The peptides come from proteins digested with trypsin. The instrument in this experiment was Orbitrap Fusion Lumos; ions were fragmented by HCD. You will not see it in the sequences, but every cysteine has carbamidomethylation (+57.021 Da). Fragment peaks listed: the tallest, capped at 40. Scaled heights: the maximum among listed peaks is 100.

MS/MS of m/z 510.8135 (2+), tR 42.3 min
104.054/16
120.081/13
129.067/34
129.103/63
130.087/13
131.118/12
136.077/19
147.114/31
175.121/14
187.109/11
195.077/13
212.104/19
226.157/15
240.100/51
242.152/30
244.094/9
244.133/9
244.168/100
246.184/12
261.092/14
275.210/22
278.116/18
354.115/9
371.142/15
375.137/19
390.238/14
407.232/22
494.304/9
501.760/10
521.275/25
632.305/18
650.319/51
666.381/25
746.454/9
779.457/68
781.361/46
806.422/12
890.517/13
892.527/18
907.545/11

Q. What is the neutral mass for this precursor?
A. (m/z − 1.00728) × 2 = 1019.612 Da.

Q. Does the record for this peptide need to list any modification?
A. No, none.

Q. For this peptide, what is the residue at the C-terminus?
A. Lysine (K).

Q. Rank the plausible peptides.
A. IQLYIDKK (almost certain)

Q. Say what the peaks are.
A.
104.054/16 [?]
120.081/13 [?]
129.067/34 [?]
129.103/63 [y1-H2O]
130.087/13 [y1-NH3]
131.118/12 [?]
136.077/19 [imm. Y]
147.114/31 [y1]
175.121/14 [?]
187.109/11 [?]
195.077/13 [?]
212.104/19 [?]
226.157/15 [?]
240.100/51 [?]
242.152/30 [b2]
244.094/9 [?]
244.133/9 [?]
244.168/100 [?]
246.184/12 [?]
261.092/14 [?]
275.210/22 [y2]
278.116/18 [?]
354.115/9 [?]
371.142/15 [?]
375.137/19 [?]
390.238/14 [y3]
407.232/22 [?]
494.304/9 [?]
501.760/10 [?]
521.275/25 [?]
632.305/18 [?]
650.319/51 [?]
666.381/25 [y5]
746.454/9 [?]
779.457/68 [?]
781.361/46 [?]
806.422/12 [?]
890.517/13 [?]
892.527/18 [?]
907.545/11 [?]

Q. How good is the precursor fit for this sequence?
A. The calculated m/z equals 510.8080; accordingly, the error equals +10.7 ppm.

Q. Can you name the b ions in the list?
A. b2.

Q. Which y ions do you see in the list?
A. y1, y2, y3 and y5.